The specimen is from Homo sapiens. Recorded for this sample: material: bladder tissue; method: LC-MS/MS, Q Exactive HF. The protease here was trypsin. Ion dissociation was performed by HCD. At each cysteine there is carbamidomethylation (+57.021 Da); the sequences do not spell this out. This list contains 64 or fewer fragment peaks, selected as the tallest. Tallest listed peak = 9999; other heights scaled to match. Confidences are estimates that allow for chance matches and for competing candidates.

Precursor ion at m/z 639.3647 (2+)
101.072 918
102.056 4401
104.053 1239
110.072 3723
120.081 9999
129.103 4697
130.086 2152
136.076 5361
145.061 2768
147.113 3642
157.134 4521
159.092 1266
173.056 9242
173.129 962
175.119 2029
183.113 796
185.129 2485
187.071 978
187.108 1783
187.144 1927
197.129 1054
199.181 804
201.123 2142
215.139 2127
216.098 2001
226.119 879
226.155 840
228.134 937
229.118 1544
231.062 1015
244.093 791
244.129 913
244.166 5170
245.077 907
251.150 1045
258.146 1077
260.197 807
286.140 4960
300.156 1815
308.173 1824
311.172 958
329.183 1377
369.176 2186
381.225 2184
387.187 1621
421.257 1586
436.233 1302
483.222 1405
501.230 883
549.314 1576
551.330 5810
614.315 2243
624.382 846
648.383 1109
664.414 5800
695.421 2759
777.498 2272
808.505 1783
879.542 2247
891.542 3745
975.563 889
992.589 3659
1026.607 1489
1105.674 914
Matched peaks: b1 173.056, y5 551.330, y6 664.414, y2 244.166, b2 286.140, y1-H2O 129.103, immonium E 102.056, y8 891.542, immonium H 110.072, y9 992.589, y1 147.113, a1 145.061, y7 777.498, b5 614.315, b3-H2O 369.176, y3 381.225, y1-NH3 130.086, internal LT 215.139, internal TN 216.098, internal LT-CO 187.144, internal GLH 308.173, b3 387.187, internal LGLH 421.257, b4-H2O 483.222, internal LTN 329.183, a2 258.146, internal LT-H2O 197.129, internal LH 251.150, internal LTN-H2O 311.172, internal NL 228.134, y10 1105.674, y9-NH3 975.563, b4 501.230, y2-H2O 226.155
Ranking:
* [+43.0058]-ELTNLLGLHPK, 0.99
PTMs: carbamylation on the N-terminus
Molecular formula: C57H96N16O17
Matched intensity: 61%
Bonds covered: 9 of 10
Source protein: Utrophin (UTRN, P46939)
Protein's organism: Homo sapiens
Probable co-eluting peptide: LADVDKDGLLDDEEFALANHLIK (4+), giving b2 185.129, y2 260.197, b3 300.156, y5 624.382, y6 695.421, y7 808.505, y8 879.542, y9 1026.607